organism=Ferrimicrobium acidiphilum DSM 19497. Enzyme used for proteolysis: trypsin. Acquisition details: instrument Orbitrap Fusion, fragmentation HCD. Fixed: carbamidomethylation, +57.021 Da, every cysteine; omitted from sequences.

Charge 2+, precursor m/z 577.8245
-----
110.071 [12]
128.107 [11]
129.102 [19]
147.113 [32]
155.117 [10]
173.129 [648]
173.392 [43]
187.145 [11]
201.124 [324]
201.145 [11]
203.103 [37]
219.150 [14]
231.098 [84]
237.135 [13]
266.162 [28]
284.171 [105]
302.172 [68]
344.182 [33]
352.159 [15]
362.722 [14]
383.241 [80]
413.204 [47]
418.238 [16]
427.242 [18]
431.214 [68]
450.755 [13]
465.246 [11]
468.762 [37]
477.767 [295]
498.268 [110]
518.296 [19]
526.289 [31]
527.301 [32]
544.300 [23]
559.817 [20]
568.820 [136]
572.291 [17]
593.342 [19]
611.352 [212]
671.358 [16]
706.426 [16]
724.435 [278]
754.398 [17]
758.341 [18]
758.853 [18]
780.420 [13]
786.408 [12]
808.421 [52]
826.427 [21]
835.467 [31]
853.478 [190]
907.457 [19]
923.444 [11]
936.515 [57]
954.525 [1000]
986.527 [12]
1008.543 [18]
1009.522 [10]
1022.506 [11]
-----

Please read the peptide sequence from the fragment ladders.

The precursor ion (m/z 577.8245, charge 2+) has a neutral mass of 1153.634 Da.

Take water plus a proton (19.018) as the start and read the y series from the C-terminus:
y1 147.113: +128.095 = K
y2 284.171: +137.058 = H
y3 383.241: +99.070 = V
y4 498.268: +115.027 = D
y5 611.352: +113.084 = L/I
y6 724.435: +113.083 = L/I
y7 853.478: +129.043 = E
y8 954.525: +101.047 = T
Step from the final y ion to the whole peptide (MH+): 200.12 = a gap, perhaps L/I + S, or T + V

b ladder, read from the N-terminal end, beginning with a proton (1.007):
b2 201.124: +200.117 = a gap, perhaps L/I + S, or T + V
b3 302.172: +101.048 = T
b4 431.214: +129.042 = E
b5 544.300: +113.086 = L/I
b? 1008.543: +464.243 = residues not identified by this step
Subtracting water and the last b ion from MH+: 128.09 = K

Combined: (200.117 Da)TELLDVHK. These steps give only the mass of each gap. Read L as L or I.

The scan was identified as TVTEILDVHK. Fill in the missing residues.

200.117 = TV (calculated 200.116)
Peptide mass: 1153.634 Da (calculated).

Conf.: high
Fragment matches: imm. H 110.07, y1-H2O 129.10, y1 147.11, a2 173.13, b2 201.12, int(TE-CO) 203.10, int(TE) 231.10, int(VH) 237.14, y2-H2O 266.16, y2 284.17, b3 302.17, int(TEI) 344.18, int(DVH) 352.16, y6(2+) 362.72, y3 383.24, b4-H2O 413.20, y7-H2O(2+) 418.24, y7(2+) 427.24, b4 431.21, int(LDVH) 465.25, y8-H2O(2+) 468.76, y8(2+) 477.77, y4 498.27, y9-H2O(2+) 518.30, b5-H2O 526.29, y9(2+) 527.30, b5 544.30, precursor-H2O(2+) 568.82, y5-H2O 593.34, y5 611.35, y6-H2O 706.43, y6 724.44, b7-H2O 754.40, y7-H2O 835.47, y7 853.48, y8-H2O 936.52, y8 954.53, b9 1008.54